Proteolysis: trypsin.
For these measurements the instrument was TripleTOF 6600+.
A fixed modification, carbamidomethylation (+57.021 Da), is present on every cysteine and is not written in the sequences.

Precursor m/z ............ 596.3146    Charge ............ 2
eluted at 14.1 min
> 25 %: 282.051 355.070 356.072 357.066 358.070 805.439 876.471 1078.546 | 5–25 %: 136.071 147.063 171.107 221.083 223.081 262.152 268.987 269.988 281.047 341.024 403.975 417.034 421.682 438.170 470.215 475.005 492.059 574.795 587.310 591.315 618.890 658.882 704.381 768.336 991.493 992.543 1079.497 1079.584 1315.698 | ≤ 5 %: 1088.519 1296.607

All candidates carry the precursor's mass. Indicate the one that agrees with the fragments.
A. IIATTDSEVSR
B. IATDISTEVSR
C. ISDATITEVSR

The answer is C. b and y ions matched in the spectrum: 2 for A, 3 for B and 7 for C.

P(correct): 99%
Assigned peaks: y2 (262.152); b5-H2O (470.215); prec-H2O^2+ (587.310); y5 (591.315); y6 (704.381); y7 (805.439); y8 (876.471); y9 (991.493); y10 (1078.546)